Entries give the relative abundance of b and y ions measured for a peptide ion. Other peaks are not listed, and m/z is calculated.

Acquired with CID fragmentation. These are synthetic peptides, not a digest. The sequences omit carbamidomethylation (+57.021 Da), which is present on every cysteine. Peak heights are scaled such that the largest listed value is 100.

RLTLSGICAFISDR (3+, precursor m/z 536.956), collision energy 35
```
175.1190/5 y1
186.1237/1 b3 2+
189.0926/1 y3 2+
245.6346/2 y4 2+
270.1924/1 b2
286.1818/1 b5 2+
290.1459/23 y2
314.6925/1 b6 2+
319.1689/19 y5 2+
354.6874/9 y6 2+
371.2345/20 b7 2+
371.2401/20 b3
377.1779/80 y3
434.7027/30 y7 2+
451.2498/30 b8 2+
484.3242/5 b4
486.7684/52 b9 2+
490.2620/82 y4
491.2448/29 y8 2+
560.3026/96 b10 2+
563.2715/1 y10 2+
571.3562/5 b5
616.8446/100 b11 2+
628.3777/20 b6
637.3304/61 y5
660.3607/46 b12 2+
670.3373/2 y12 2+
708.3675/37 y6
717.8741/5 b13 2+
726.8794/1 y13 2+
741.4617/26 b7
868.3982/22 y7
901.4924/7 b8
972.5295/14 b9
1038.5037/1 y9
1119.5979/4 b10
1232.6820/1 b11
```

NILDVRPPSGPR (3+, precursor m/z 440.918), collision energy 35
```
165.1002/1 y3 2+
175.1190/1 y1
228.1343/10 b2
257.1426/1 y5 2+
272.1717/1 y2
305.6690/1 y6 2+
329.1932/1 y3
341.2183/3 b3
356.2110/1 b6 2+
383.7196/1 y7 2+
433.2538/8 y8 2+
453.2638/1 b8 2+
456.2453/1 b4
490.7672/11 y9 2+
513.2780/1 y5
547.3093/100 y10 2+
555.3137/1 b5
573.8170/1 b11 2+
603.8513/1 y11 2+
610.3307/1 y6
711.4148/1 b6
766.4318/1 y7
```

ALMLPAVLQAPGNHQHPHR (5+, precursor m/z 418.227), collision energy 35
```
137.0817/1 y3 3+
175.1190/36 y1
185.1284/24 b2
205.1190/5 y3 2+
225.4542/3 y5 3+
271.1405/6 y6 3+
273.6484/2 y4 2+
312.1779/2 y2
316.1689/8 b3
328.1620/3 y8 3+
360.5129/27 y9 3+
384.1920/42 y10 3+
406.2072/20 y6 2+
409.2306/83 y3
426.8781/34 y11 3+
429.2530/7 b4
463.2286/3 y7 2+
464.5728/100 y12 3+
491.7393/9 y8 2+
497.5956/37 y13 3+
521.2747/12 y14 3+
526.3058/11 b5
540.2657/38 y9 2+
546.2896/4 y4
553.6256/64 y15 3+
560.2997/2 b16 3+
575.7843/16 y10 2+
591.3203/4 y16 3+
592.6506/2 b17 3+
597.3429/32 b6
638.3370/2 b18 3+
639.8136/4 y11 2+
672.6951/2 y18 3+
674.3481/1 y5
696.3556/29 y12 2+
696.4113/29 b7
707.3872/1 b14 2+
745.8898/1 y13 2+
781.4084/1 y14 2+
809.4954/1 b8
888.4724/1 b17 2+
982.4714/1 y8
1008.5391/1 y18 2+
1008.5911/1 b10
```

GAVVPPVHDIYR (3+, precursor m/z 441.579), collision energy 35
```
129.0659/1 b2
169.5948/1 y2 2+
175.1190/1 y1
226.1368/1 y3 2+
228.1343/38 b3
283.6503/1 y4 2+
327.2027/38 b4
338.1823/1 y2
352.1797/1 y5 2+
379.2214/1 b8 2+
401.7140/1 y6 2+
424.2554/1 b5
450.2403/2 y7 2+
451.2664/1 y3
498.7667/85 y8 2+
521.3082/1 b6
566.2933/1 y4
597.8351/100 y10 2+
620.3766/1 b7
633.3537/1 y11 2+
703.3522/1 y5
757.4355/1 b8
802.4206/1 y6
872.4625/1 b9
899.4734/1 y7
996.5261/1 y8
```

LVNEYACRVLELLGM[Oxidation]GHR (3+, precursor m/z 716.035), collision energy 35
```
213.1598/3 b2
287.1317/2 y5 2+
312.1779/3 y2
327.2027/4 b3
343.6738/6 y6 2+
369.1993/7 y3
400.2158/5 y7 2+
456.2453/6 b4
464.7371/3 y8 2+
503.7424/10 b8 2+
516.2347/11 y4
521.2791/2 y9 2+
553.2766/13 b9 2+
573.2562/94 y5
609.8186/14 b10 2+
619.3086/2 b5
648.8639/7 y11 2+
674.3399/37 b11 2+
686.3403/31 y6
690.3457/4 b6
728.8792/9 y12 2+
730.8820/26 b12 2+
764.3978/29 y13 2+
787.4240/8 b13 2+
799.4243/15 y7
815.9347/6 b14 2+
845.9294/34 y14 2+
850.3763/2 b7
889.4524/2 b15 2+
910.4507/17 y15 2+
928.4669/19 y8
967.4722/100 y16 2+
986.4926/10 b17 2+
1006.4775/6 b8
1017.0064/4 y17 2+
1041.5510/5 y9
1105.5459/8 b9
1140.6194/2 y10
1218.6300/4 b10
1296.7205/1 y11
1347.6726/7 b11
1460.7566/4 b12
1573.8407/1 b13
1630.8622/1 b14
1777.8976/1 b15
```